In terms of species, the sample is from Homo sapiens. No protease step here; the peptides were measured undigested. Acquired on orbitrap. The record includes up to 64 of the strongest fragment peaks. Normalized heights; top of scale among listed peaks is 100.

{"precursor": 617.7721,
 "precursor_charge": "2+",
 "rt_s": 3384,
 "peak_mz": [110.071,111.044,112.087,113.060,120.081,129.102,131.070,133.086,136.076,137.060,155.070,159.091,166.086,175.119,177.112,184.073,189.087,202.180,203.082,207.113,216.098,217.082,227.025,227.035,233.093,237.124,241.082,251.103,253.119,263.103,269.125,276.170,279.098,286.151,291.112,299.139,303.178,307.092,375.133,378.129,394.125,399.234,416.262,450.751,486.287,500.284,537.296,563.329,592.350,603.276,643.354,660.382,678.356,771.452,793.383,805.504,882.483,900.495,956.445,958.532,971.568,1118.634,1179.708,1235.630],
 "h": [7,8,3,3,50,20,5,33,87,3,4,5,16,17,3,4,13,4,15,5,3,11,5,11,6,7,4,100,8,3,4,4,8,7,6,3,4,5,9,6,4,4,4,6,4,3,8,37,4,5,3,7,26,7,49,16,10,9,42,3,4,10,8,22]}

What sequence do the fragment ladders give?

The neutral mass of the precursor (m/z 617.7721, 2+) is 1233.530 Da.

Beginning at water plus a proton (19.018), read the y ions from the C-terminus:
y1 175.119: +156.101 = R
y2 303.178: +128.059 = Q
y3 416.262: +113.084 = L/I
y4 563.329: +147.067 = F
y5 678.356: +115.027 = D
y6 793.383: +115.027 = D
y7 956.445: +163.062 = Y
From the final y ion to the full peptide (MH+): 278.09 = a gap that fits D + Y, or F + M, or M + M(+15.99) (order open)

So far the sequence reads (278.09 Da)YDDFLQR, with masses in place of the unread parts. L stands for leucine or isoleucine, which have the same mass.

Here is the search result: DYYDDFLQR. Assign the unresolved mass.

DY accounts for the 278.09 gap (calc. 278.090).
Peptide mass: 1233.530 Da (calculated).

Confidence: confident, 99%
Assignments: [(251.103, "a2"), (136.076, "imm. Y"), (120.081, "imm. F"), (793.383, "y6"), (956.445, "y7"), (563.329, "y4"), (678.356, "y5"), (175.119, "y1"), (279.098, "b2"), (286.151, "y2-NH3"), (378.129, "int. DDF"), (394.125, "int. YDD"), (399.234, "y3-NH3"), (416.262, "y3"), (303.178, "y2"), (112.087, "imm. R-NH3"), (263.103, "int. DF")]